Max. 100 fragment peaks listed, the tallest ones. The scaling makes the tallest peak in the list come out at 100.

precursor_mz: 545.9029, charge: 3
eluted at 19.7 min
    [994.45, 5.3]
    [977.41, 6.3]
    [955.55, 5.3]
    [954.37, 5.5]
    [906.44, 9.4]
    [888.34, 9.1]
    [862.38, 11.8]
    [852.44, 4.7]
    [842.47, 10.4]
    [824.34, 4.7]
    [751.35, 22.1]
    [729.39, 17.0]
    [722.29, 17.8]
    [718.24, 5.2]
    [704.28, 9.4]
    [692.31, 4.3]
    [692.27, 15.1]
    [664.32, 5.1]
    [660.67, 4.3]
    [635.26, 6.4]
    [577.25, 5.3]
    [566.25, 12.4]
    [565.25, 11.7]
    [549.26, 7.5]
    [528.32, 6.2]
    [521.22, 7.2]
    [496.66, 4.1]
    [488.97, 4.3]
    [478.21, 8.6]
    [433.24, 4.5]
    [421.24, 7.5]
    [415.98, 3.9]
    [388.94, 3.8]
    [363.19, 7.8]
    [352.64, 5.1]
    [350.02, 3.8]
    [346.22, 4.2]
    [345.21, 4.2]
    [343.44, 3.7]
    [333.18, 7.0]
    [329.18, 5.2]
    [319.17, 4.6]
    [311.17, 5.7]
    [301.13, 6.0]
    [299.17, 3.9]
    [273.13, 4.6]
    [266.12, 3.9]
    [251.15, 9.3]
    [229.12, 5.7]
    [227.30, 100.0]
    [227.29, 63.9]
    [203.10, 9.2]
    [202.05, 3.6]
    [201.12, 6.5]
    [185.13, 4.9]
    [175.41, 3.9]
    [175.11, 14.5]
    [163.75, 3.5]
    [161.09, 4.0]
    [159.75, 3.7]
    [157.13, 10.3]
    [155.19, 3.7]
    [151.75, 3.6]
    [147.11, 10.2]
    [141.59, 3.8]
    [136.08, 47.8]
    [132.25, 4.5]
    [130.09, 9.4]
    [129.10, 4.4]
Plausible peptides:
1. HYGYNSYSVSN[Deamidated]SEK | 99%
Modified residues: deamidation on N11 | Chemical formula: C71H98N18O27 | Calculated monoisotopic mass: 1634.6849 Da | Precursor error: +1.2 ppm | Explained intensity: 28% | Cleavages seen: 10 of 13 | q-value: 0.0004 | Organism: Homo sapiens | Residues whose order the peaks leave open: H1-Y2, G3-Y4, S12-E13
What each peak is:
y1 +K 147.11
y3 +SE 363.19
y4 +N[Deamidated] 478.21
y5 +S 565.25
y6 +V 664.32
y7 +S 751.35
b2 +HY 301.13
b4 +GY 521.22
b5 +N 635.26
b6 +S 722.29
y1-H2O 129.10
y1-NH3 130.09
b6-H2O 704.28
b6-H2O++ 352.64
b8-H2O 954.37
a2 273.13
immonium Y 136.08

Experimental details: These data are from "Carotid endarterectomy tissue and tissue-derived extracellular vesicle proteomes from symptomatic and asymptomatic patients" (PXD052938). This sample is of Homo sapiens origin. The digest was prepared with trypsin. Note that the data were acquired on Orbitrap Exploris 480 with HCD fragmentation.